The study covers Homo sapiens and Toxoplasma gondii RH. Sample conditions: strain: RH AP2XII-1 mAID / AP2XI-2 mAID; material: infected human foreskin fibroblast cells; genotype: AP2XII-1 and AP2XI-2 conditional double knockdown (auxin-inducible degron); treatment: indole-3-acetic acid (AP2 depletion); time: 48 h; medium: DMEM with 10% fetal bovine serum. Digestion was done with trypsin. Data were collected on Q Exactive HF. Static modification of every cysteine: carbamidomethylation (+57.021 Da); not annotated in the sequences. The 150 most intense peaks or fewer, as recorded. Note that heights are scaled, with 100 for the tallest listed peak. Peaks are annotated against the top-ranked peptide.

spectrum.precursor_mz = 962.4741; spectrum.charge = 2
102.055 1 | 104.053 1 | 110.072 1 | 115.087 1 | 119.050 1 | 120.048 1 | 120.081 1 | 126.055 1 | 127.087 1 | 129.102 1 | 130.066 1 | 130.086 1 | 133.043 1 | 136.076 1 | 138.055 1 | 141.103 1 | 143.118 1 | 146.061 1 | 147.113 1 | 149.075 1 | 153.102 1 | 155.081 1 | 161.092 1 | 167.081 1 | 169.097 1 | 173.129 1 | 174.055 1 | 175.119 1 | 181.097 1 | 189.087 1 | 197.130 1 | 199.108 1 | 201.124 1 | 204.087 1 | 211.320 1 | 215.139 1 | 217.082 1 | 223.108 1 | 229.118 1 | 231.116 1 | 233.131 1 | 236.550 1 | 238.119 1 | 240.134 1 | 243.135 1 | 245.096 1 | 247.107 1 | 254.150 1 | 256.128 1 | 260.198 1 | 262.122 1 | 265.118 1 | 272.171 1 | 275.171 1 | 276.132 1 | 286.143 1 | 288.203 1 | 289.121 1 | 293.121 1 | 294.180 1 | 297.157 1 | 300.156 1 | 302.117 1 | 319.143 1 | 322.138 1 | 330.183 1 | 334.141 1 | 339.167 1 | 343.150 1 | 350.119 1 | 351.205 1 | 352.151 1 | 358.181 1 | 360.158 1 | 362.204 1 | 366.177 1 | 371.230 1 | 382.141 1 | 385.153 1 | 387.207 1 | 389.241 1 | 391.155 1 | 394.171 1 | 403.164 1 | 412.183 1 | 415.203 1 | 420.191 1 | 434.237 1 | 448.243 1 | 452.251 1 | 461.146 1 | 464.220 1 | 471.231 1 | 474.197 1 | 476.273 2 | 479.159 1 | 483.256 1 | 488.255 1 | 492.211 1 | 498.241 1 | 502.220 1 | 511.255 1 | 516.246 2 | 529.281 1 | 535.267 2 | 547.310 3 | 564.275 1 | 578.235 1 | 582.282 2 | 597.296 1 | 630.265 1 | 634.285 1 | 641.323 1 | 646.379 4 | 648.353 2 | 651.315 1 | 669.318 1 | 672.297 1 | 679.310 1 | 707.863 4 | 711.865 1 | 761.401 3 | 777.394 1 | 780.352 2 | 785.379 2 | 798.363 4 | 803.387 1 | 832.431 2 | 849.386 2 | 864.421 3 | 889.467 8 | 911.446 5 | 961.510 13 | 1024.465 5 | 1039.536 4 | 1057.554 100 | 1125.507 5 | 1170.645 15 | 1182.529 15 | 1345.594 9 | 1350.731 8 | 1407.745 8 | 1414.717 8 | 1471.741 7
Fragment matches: 147.11 -> y1 +K; 260.20 -> y2 +L; 389.24 -> y3 +E; 476.27 -> y4 +S; 547.31 -> y5 +A; 646.38 -> y6 +V; 761.40 -> y7 +D; 832.43 -> y8 +A; 889.47 -> y9 +G; 1057.55 -> y11 +PA; 529.28 -> y11^2; 1170.65 -> y12 +L; 1414.72 -> y14 +PM[Oxidation]; 707.86 -> y14^2; 1471.74 -> y15 +G; 189.09 -> b2 +TS; 352.15 -> b3 +Y; 129.10 -> y1-H2O; 130.09 -> y1-NH3; 371.23 -> y3-H2O; 1039.54 -> y11-H2O; 1350.73 -> y14-CH4SO; 1407.75 -> y15-CH4SO; 334.14 -> b3-H2O; 492.21 -> b5-H2O; 849.39 -> b8-H2O; 161.09 -> a2; 127.09 -> int GP-CO; 141.10 -> int PA-CO; 155.08 -> int GP; 169.10 -> int PA; 215.14 -> int EL-CO; 217.08 -> int SE; 238.12 -> int TGP-H2O; 243.14 -> int EL; 245.10 -> int PM[Oxidation]; 247.11 -> int YT-H2O; 256.13 -> int TGP; 265.12 -> int YT; 286.14 -> int ADV; 297.16 -> int PAGA; 302.12 -> int GPM[Oxidation]; 322.14 -> int YTG; 358.18 -> int PM[Oxidation]L; 403.16 -> int TGPM[Oxidation]; 412.18 -> int PAGAD; 415.20 -> int GPM[Oxidation]L; 511.26 -> int PAGADV; 102.06 -> E immonium; 104.05 -> M immonium; 136.08 -> Y immonium
Proposed sequence: TSYTGPM[Oxidation]LPAGADVASELK
Match confidence: high, 99%
Molecular formula: C83H134N20O30S
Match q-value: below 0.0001
Order not shown by the fragments: T1-S2, P6-M7, P9-A10